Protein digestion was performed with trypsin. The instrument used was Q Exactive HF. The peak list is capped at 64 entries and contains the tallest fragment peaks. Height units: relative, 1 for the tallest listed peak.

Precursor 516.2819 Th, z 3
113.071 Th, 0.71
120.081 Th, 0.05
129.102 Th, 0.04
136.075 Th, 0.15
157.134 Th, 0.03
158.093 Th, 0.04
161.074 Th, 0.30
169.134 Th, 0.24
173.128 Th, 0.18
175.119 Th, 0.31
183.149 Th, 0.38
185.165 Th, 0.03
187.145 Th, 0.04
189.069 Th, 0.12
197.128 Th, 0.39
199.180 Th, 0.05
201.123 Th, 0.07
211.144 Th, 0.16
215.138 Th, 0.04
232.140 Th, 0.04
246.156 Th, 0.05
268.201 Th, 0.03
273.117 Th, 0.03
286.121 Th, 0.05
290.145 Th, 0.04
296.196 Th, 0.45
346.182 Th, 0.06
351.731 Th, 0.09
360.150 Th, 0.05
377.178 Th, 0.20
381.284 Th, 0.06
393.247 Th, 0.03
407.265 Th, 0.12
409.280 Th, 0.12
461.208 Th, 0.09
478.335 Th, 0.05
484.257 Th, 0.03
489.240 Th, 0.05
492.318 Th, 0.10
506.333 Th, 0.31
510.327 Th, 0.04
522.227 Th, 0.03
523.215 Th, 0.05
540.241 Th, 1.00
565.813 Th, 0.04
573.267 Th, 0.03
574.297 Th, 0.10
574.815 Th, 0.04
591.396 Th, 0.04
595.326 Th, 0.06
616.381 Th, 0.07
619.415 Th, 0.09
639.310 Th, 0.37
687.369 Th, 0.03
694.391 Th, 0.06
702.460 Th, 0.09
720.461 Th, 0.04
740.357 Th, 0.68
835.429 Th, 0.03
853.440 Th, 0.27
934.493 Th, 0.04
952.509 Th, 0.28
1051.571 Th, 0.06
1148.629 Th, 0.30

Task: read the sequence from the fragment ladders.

The precursor m/z of 516.2819 at charge 3+ translates to a neutral mass of 1545.824 Da.

y series | from C-terminus | start H2O + H+ (19.018):
y1 175.119: +156.101 = R
y2 290.145: +115.026 = D
y3 377.178: +87.033 = S
y4 540.241: +163.063 = Y
y5 639.310: +99.069 = V
y6 740.357: +101.047 = T
y7 853.440: +113.083 = L/I
y8 952.509: +99.069 = V
y9 1051.571: +99.062 = V
y10 1148.629: +97.058 = P
MH+ minus the last y ion: 398.20 = a stretch of undetermined residues

b series, reading in from the N-terminus, initial value a proton (1.007):
b2 189.069: +188.062 = a gap that fits G + M, or S + T (order open)
b3 286.121: +97.052 = P
b(n) 595.326: +309.205 = a stretch of undetermined residues
b(n) 694.391: +99.065 = V

Between the cleavages of b 286.121 and y 1148.629, by the precursor mass: 113.09 = L/I

The steps fix [188.062]PLPVVLTVYSDR, where a mass stands for residues that they leave open. Each L may be isoleucine.

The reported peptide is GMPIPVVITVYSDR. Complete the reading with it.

188.062 Da is GM, whose residues add up to 188.062.
Peptide mass: 1545.823 Da (calculated).

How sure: very high, 99%
Annotation: 136.075 = imm. Y, 158.093 = y1-NH3+, 161.074 = a2+, 169.134 = internal PV-CO, 173.128 = internal TV-CO, 175.119 = y1+, 183.149 = internal PI-CO, 187.145 = internal IT-CO, 189.069 = b2+, 197.128 = internal PV, 201.123 = internal TV, 211.144 = internal PI, 215.138 = internal IT, 273.117 = y2-NH3+, 286.121 = b3+, 290.145 = y2+, 296.196 = internal PVV, 360.150 = y3-NH3+, 377.178 = y3+, 407.265 = internal PIPV, 409.280 = internal IPVV, 506.333 = internal PIPVV, 510.327 = internal PVVIT, 522.227 = y4-H2O+, 523.215 = y4-NH3+, 540.241 = y4+, 565.813 = y10-H2O++, 574.815 = y10++, 595.326 = b6+, 619.415 = internal PIPVVI, 639.310 = y5+, 694.391 = b7+, 740.357 = y6+, 835.429 = y7-H2O+, 853.440 = y7+, 934.493 = y8-H2O+, 952.509 = y8+, 1051.571 = y9+, 1148.629 = y10+
Probable co-eluting peptide: MLQEAVDALLDNGR [z=3] - 232.140 = y2+, 346.182 = y3+, 461.208 = y4+, 573.267 = b5+, 574.297 = y5+